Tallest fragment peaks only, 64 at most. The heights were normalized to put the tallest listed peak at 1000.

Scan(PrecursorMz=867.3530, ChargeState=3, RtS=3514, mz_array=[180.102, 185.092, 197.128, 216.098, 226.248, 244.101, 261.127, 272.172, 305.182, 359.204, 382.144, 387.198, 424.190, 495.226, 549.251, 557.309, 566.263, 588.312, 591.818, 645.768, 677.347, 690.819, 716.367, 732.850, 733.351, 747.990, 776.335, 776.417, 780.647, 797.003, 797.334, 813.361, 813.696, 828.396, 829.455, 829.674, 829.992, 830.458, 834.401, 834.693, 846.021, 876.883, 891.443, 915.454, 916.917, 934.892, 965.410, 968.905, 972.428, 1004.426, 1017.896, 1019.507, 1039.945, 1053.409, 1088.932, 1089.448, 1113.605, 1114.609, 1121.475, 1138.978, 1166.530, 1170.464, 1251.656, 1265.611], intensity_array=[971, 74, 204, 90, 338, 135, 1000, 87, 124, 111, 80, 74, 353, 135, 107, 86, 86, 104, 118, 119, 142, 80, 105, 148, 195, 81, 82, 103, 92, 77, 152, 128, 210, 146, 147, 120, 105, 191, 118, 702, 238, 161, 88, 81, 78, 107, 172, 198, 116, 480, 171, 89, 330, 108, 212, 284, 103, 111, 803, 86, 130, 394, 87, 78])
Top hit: LM[Oxidation]YAAS[Phospho]DNEEDVM[Oxidation]QDVKEDSAK
Probability: 0.99
Runners-up: n/a
Elemental formula: C102H163N26O47PS2 | Calculated monoisotopic mass: 2599.0343 Da | Cleavages seen: 14 of 21 | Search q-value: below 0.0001 | Neutral mass: 2599.037 Da
Peak annotations: b2-CH4SO (197.128); b2 (261.127); y3 (305.182); internal M[Oxidation]YA (382.144); b3 (424.190); b4 (495.226); y5 (549.251); b5 (566.263); y6 (677.347); y12^2 (690.819); y7 (776.417); y20^3 (780.647); prec-H3PO4^3 (834.693); prec-CH4SO^3 (846.021); y15^2 (876.883); y8 (891.443); y17-H3PO4^2 (968.905); y18-H3PO4^2 (1004.426); y17^2 (1017.896); y9 (1019.507); y19-H3PO4^2 (1039.945); y18^2 (1053.409); y19^2 (1088.932); y20-H3PO4^2 (1121.475); y10 (1166.530); y20^2 (1170.464); y11 (1265.611)

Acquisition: The origin of the sample is Arabidopsis thaliana. Recorded for this sample: strain: Col-0; genotype: wild type; material: root; treatment: abscisic acid (ABA); dose: 50 µM; time: 0 min; extract: phosphopeptide enrichment (HAMMOC). Digestion enzyme: trypsin. MS/MS on Q Exactive, fragmentation by HCD.